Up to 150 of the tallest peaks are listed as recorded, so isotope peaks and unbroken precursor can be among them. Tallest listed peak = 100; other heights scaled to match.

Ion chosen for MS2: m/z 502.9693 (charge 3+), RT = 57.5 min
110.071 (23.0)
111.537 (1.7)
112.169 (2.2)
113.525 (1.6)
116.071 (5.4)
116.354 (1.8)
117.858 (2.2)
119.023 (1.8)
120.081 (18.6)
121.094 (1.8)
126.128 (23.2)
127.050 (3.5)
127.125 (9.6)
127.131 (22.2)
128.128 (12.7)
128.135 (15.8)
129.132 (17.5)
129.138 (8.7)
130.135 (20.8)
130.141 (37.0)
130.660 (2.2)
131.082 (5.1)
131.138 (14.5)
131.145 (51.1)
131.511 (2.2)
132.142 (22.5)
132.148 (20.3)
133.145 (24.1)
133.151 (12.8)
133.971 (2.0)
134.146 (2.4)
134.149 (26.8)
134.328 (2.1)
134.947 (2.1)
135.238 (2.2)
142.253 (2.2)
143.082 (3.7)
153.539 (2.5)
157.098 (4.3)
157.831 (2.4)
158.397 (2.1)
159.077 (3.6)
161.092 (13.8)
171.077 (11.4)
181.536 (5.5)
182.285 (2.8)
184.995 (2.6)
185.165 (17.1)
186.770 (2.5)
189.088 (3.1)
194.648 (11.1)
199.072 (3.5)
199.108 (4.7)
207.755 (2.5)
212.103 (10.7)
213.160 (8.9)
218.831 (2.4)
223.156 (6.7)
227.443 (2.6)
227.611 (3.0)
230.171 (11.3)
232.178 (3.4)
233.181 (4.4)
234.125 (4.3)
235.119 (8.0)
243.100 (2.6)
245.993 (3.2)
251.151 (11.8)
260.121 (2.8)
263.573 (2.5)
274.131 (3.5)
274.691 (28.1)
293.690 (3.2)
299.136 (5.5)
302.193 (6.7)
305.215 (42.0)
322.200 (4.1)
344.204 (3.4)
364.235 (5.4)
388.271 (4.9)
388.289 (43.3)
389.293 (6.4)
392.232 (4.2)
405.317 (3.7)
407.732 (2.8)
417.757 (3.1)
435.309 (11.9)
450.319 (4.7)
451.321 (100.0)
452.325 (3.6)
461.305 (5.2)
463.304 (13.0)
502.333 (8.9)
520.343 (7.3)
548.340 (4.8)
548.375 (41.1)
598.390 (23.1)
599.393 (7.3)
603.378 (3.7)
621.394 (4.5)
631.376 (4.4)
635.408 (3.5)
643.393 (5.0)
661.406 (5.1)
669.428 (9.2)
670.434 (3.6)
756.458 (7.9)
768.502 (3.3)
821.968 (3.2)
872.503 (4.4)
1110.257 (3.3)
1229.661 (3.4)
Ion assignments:
mz,ion
451.321,y1
548.375,y2
274.691,y2²⁺
635.408,y3
213.160,b2
463.304,b4
661.406,b6
872.503,b8
643.393,b6-H2O
322.200,b6-H2O²⁺
185.165,a2
435.309,a4
299.136,internal PNS
364.235,internal ILH
110.071,immonium H
305.215,cleaved tag
126.128,reporter
127.125,reporter
127.131,reporter
128.128,reporter
128.135,reporter
129.132,reporter
129.138,reporter
130.135,reporter
130.141,reporter
131.138,reporter
131.145,reporter
132.142,reporter
132.148,reporter
133.145,reporter
133.151,reporter
134.146,reporter
134.149,reporter
452.325,y1 M+1
Shortlist:
1. VILHPTPNSPK(tmtpro) (prob. 99%)
Mods: a TMTpro tag on K11 | Monoisotopic mass: 1505.8891 Da | Error: -2.0 ppm | Matched intensity: 62% | Cleavages seen: 6 of 10 | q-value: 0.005 | Protein: Calcium-dependent secretion activator 1 (Cadps, Q80TJ1) | Position in protein: 478-488 | Protein's organism: Mus musculus | Order taken from the database: V1-I2, L3-H4, P5-T6, P7-N8

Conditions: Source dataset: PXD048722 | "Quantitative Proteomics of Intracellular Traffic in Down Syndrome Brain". This sample is of Mus musculus origin. Sample details: strain: Ts65Dn x B6C3F1 offspring; material: cerebral cortex synaptic fraction; extract: Triton-insoluble synaptic fraction. Proteins were proteolysed with trypsin. Analysis was carried out on Orbitrap Fusion.